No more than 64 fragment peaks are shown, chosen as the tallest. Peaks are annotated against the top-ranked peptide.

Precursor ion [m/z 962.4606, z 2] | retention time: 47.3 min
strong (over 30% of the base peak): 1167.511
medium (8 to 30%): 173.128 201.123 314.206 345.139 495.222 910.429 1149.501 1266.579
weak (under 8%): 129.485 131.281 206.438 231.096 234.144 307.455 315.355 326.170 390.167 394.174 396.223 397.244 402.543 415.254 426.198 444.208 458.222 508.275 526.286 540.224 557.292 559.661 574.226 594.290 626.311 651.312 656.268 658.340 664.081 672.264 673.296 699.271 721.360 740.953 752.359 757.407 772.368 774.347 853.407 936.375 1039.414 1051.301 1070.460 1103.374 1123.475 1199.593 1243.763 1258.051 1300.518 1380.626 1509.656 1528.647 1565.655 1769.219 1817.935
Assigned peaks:
* 234.144 = y2 +SK
* 394.174 = y3 +C(+57.02)
* 495.222 = y4 +T
* 594.290 = y5 +V
* 651.312 = y6 +G
* 752.359 = y7 +T
* 853.407 = y8 +T
* 910.429 = y9 +G
* 1070.460 = y10 +C(+57.02)
* 1167.511 = y11 +P
* 1266.579 = y12 +V
* 1380.626 = y13 +N
* 1509.656 = y14 +E
* 201.123 = b2 +SI
* 314.206 = b3 +I
* 415.254 = b4 +T
* 658.340 = b6 +EN
* 757.407 = b7 +V
* 1149.501 = y11-18
* 397.244 = b4-18
* 526.286 = b5-18
* 173.128 = a2
* 231.096 = int(TE)
* 345.139 = int(TEN)
* 444.208 = int(TENV)
* 458.222 = int(ITEN)
* 574.226 = int(PC(+57.02)GTTG)
Best candidate: SIITENVPC(+57.02)GTTGVTC(+57.02)SK
Match confidence: 99%
Close rivals: none close
Modifications: carbamidomethylation on C9 and carbamidomethylation on C16
Elemental formula: C78H134N22O30S2
Theoretical neutral mass: 1922.9078 Da
Precursor mass error: -0.6 ppm
Explained intensity: 73%
Protein match: Mucin-2 (MUC2, Q02817)
Location: 901-918
Protein's organism: Homo sapiens
Observed mass: 1922.907 Da
Residues whose order the peaks leave open: S1-I2, S17-K18

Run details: The sample material stems from Homo sapiens. Sample conditions: clinical group: histologically normal; time: adult; material: colon; extract: basic reversed-phase peptide fractionation; method: basic reversed-phase fractionation, LTQ Orbitrap Elite; fraction: 06. The technique used to fragment the peptides was HCD.